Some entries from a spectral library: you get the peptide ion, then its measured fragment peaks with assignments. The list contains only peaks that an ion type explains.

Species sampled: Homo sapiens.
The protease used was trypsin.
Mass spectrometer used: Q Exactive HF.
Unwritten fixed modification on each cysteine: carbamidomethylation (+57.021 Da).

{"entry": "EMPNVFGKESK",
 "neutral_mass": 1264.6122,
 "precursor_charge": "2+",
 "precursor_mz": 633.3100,
 "mz_array": [104.053, 129.102, 130.086, 147.112, 184.108, 186.123, 212.103, 233.095, 234.145, 261.090, 311.170, 333.192, 345.173, 363.184, 454.743, 462.231, 494.263, 494.756, 503.273, 530.296, 548.304, 695.369, 794.435, 891.448, 908.478, 1005.530],
 "intensity_array": [67, 678, 177, 270, 97, 89, 852, 681, 254, 78, 362, 63, 50, 72, 51, 63, 93, 67, 999, 52, 273, 707, 359, 82, 381, 738],
 "ion": ["imm(M)", "y1-H2O", "y1-NH3", "y1", "int(PN-CO)", "int(GK)", "int(PN)", "a2", "y2", "b2", "int(PNV)", "int(FGK)", "y3-H2O", "y3", "y8++", "int(FGKE)", "y9-H2O++", "y9-NH3++", "y9++", "y5-H2O", "y5", "y6", "y7", "y8-NH3", "y8", "y9"]}
Chance of being right: 90%

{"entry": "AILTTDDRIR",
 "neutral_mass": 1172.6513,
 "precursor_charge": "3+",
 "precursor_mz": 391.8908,
 "mz_array": [157.134, 175.119, 185.129, 187.144, 215.138, 222.656, 280.169, 288.203, 388.204, 438.731, 444.305, 486.266, 495.272, 542.304, 657.329, 758.378, 859.427],
 "intensity_array": [999, 340, 173, 108, 61, 252, 490, 59, 97, 485, 29, 166, 980, 28, 82, 91, 77],
 "ion": ["a2", "y1", "b2", "int(LT-CO)", "int(LT)", "y3++", "y4++", "y2", "y6++", "y7++", "y3", "y8-H2O++", "y8++", "y4-NH3", "y5-NH3", "y6-NH3", "y7-NH3"]}
Chance of being right: 99%

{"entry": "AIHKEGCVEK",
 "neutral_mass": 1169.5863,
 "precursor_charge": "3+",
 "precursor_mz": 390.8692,
 "mz_array": [102.055, 110.072, 129.102, 130.086, 147.113, 157.134, 185.129, 223.155, 251.150, 258.144, 266.161, 276.157, 329.496, 425.209, 493.740, 574.264, 592.275, 703.309, 721.320, 849.416],
 "intensity_array": [101, 924, 999, 590, 596, 766, 71, 79, 85, 167, 106, 88, 205, 68, 470, 57, 68, 83, 229, 188],
 "ion": ["imm(E)", "imm(H)", "y1-H2O", "y1-NH3", "y1", "a2", "b2", "int(IH-CO)", "int(IH)", "y2-H2O", "int(HK)", "y2", "y8+++", "y7++", "y8++", "y5-H2O", "y5", "y6-H2O", "y6", "y7"]}
Chance of being right: 99%